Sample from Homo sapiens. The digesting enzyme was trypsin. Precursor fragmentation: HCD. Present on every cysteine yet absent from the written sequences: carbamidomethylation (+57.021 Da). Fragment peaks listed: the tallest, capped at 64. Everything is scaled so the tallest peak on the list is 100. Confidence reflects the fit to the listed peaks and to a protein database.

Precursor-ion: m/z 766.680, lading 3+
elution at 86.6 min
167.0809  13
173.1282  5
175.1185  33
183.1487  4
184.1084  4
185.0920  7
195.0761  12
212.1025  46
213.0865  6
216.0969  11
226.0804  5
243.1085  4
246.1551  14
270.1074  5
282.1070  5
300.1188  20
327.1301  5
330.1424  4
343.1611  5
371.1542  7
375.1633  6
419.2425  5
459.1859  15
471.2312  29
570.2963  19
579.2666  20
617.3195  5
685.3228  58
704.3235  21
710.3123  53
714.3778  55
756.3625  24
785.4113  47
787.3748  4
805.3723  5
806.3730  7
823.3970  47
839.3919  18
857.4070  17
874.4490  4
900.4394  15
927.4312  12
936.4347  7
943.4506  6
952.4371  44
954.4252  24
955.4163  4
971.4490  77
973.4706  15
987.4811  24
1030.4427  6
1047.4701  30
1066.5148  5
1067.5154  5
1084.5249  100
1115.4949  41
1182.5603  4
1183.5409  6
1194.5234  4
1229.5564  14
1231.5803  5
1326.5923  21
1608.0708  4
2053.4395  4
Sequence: RAQDVDATNPNYEIMCMIR selected as M+1
How sure: 55%
Competing matches: RAQDVDATN[+0.9840]PNYEIMCMIR, 20%; RAQDVDATNPN[+0.9840]YEIMCMIR, 15%
Protein's organism: Homo sapiens
Ion assignments (best match): 175.1185 (y1) | 184.1084 (int. NP-CO) | 212.1025 (int. NP) | 216.0969 (int. TN) | 343.1611 (b6++) | 375.1633 (int. PNY) | 419.2425 (y3) | 471.2312 (b4) | 570.2963 (b5) | 579.2666 (y4) | 685.3228 (b6) | 710.3123 (y5) | 756.3625 (b7) | 806.3730 (y6-NH3) | 823.3970 (y6) | 839.3919 (b8-H2O) | 857.4070 (b8) | 943.4506 (a9) | 952.4371 (y7) | 954.4252 (b9-NH3) | 971.4490 (b9) | 1115.4949 (y8) | 1229.5564 (y9) | 1326.5923 (y10)